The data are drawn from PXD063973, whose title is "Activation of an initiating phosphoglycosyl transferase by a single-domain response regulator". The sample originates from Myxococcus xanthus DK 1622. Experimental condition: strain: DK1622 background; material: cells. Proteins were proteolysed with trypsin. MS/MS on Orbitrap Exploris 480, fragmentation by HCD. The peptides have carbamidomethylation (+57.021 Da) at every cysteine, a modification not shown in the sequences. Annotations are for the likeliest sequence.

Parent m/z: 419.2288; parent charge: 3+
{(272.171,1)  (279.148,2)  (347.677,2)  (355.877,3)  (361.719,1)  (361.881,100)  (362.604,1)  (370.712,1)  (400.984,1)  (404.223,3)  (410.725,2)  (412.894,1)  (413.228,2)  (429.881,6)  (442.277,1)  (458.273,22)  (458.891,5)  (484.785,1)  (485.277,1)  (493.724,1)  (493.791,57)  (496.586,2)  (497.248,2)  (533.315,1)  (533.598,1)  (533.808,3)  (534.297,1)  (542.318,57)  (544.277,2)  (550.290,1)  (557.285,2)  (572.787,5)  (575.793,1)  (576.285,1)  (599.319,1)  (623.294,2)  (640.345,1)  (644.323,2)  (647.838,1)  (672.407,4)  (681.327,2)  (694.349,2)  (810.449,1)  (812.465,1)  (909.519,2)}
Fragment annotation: y10^3+ = 361.881, y9^2+ = 493.791, y10^2+ = 542.318, y8^2+ = 458.273, y6 = 672.407, y10-NH3^2+ = 533.808, precursor-H2O^3+ = 413.228, b7 = 681.327, y10-H2O^2+ = 533.315, y9-NH3^2+ = 485.277, y9-H2O^2+ = 484.785
Best match: GDPASRPSTLVR (0.90)
Modifications: none | Chemical formula: C52H90N18O18 | Theoretical neutral mass: 1254.6680 Da | Precursor mass error: -2.8 ppm | Explained intensity: 80% | Bonds covered: 5 of 11 | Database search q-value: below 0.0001 | Protein's organism: Myxococcus xanthus | Measured neutral mass: 1254.665 Da | Order not shown by the fragments: G1-D2, S5-R6, S8-R12